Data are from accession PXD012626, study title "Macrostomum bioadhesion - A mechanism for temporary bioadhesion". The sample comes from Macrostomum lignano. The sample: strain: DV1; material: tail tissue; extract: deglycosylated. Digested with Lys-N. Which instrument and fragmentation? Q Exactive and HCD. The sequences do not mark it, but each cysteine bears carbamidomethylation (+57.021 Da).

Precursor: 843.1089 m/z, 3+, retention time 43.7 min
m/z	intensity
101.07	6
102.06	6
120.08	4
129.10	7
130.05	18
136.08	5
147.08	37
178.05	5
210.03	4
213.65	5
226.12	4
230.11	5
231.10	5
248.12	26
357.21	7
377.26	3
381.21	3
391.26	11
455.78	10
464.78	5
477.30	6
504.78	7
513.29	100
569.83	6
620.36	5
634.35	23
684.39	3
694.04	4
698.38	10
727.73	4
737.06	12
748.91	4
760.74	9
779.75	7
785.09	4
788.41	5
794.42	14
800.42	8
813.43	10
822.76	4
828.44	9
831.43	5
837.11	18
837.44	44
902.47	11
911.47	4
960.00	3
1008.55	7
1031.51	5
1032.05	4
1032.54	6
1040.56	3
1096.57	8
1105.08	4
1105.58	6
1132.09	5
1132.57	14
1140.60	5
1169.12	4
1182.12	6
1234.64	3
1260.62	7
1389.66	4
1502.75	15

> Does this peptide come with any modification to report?
No modifications to list.

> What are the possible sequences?
RIRLIEEDLEQTEGRLQEATQ
Chance of being right: 99%
Close rivals: n/a

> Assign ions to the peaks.
imm. Q (101.07), imm. E (102.06), y1-NH3 (130.05), y1 (147.08), b3++ (213.65), y2-H2O (230.11), y2-NH3 (231.10), y2 (248.12), b6++ (391.26), b7++ (455.78), b8-NH3++ (504.78), b8++ (513.29), b9++ (569.83), b10++ (634.35), b11++ (698.38), b12++ (748.91), b13++ (813.43), p-H2O+++ (837.11), p-NH3+++ (837.44), y8 (902.47), b15-NH3++ (911.47), b8-NH3 (1008.55), y9 (1031.51), b17-NH3++ (1032.05), b17-NH3++ M+1 (1032.54), b17++ (1040.56), b18-NH3++ (1096.57), b18++ (1105.08), b18++ M+1 (1105.58), b19-NH3++ (1132.09), b19++ (1140.60), b20-H2O++ (1182.12), y11 (1260.62), y12 (1389.66), y13 (1502.75)

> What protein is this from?
Tropomyosin (A0A1I8HY95), residues 91 to 111; the same sequence is also encoded elsewhere (other genes: 3).

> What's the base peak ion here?
m/z 513.29 is b8++: the first 8 residues (RIRLIEED), charge 2+.

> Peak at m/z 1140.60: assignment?
The peak at m/z 1140.60 is the ion b19++, which here means the first 19 residues (RIRLIEEDLEQTEGRLQEA), charge 2+.